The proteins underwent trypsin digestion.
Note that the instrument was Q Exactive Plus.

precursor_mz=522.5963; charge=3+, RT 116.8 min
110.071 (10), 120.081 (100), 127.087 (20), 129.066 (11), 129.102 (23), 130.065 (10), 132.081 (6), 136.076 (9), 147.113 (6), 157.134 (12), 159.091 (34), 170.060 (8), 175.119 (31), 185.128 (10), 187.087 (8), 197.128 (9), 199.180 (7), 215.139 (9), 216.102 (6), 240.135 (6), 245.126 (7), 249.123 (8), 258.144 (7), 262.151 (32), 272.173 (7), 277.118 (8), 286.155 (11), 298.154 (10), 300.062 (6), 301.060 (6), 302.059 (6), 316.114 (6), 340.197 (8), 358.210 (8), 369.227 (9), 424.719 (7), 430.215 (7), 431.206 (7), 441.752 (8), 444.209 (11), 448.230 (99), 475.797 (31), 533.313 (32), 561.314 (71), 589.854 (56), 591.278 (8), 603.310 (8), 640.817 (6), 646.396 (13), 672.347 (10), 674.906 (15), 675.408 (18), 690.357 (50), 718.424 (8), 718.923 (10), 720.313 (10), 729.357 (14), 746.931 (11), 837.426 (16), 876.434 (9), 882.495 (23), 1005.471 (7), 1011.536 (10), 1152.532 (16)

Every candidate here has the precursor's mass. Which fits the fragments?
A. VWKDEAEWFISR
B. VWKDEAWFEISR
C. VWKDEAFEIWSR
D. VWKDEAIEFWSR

C, that is, VWKDEAFEIWSR. b and y ion matches: 7 for A, 7 for B, 12 for C and 9 for D.

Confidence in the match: 99%
Peak annotations:
120.081 → F immonium
159.091 → W immonium
175.119 → y1
216.102 → y3-17^2
245.126 → y2-17
249.123 → int(FE-28)
262.151 → y2
277.118 → int(FE)
286.155 → b2
316.114 → int(DEA)
430.215 → y3-18
431.206 → y3-17
444.209 → int(KDEA)
448.230 → y3
561.314 → y4
640.817 → y10^2
672.347 → y5-18
690.357 → y5
729.357 → b6
837.426 → y6
876.434 → b7
1005.471 → b8
1152.532 → y9